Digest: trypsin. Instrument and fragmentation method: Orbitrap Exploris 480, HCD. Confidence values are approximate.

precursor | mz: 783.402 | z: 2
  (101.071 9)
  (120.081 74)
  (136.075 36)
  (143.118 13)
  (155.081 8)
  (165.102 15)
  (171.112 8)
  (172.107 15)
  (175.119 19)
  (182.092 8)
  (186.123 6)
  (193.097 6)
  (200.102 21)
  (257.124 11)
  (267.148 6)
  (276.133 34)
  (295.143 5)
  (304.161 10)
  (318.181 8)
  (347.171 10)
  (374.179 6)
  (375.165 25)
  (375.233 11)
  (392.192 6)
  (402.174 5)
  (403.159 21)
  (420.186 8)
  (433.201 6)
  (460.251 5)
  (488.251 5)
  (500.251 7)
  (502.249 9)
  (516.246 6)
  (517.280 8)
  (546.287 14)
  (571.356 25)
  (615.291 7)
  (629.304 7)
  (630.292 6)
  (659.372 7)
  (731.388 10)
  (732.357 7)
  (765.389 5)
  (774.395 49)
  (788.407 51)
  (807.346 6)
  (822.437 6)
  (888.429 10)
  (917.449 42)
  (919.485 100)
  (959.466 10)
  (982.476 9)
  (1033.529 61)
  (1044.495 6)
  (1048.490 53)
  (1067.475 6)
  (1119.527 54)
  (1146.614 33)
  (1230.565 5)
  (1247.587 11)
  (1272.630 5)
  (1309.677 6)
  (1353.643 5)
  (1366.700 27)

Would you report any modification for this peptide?
The answer is no.

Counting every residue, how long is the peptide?
It has 13 residues.

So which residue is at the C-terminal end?
The residue is arginine (R).

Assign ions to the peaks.
y1	175.12
y2	304.16
y3	433.20
y4	546.29
y5	659.37
y6	822.44
y7	919.49
y7(2+)	460.25
y8	1033.53
y9	1146.61
y10	1309.68
y11	1366.70
b2	200.10
b3	257.12
b4	420.19
b2-H2O	182.09
b4-H2O	402.17
b4-NH3	403.16
b5-NH3	516.25
b6-H2O	629.30
b6-NH3	630.29
a1	101.07
a2	172.11
a4	392.19
parent-H2O(2+)	774.40
int NPY	375.17
int YLNP	488.25
Imm-Y	136.08

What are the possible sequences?
1. QAGYLNPYILEER - near certain

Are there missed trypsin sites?
The peptide contains none.

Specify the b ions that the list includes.
b2, b3 and b4.

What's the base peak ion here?
m/z 919.485: y7, the last 7 residues (PYILEER), charge 1+.

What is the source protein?
ATP-dependent Clp protease proteolytic subunit (clpP, Q8A129, Bacteroides thetaiotaomicron), residues 26 to 38 (shared; other genes: 1).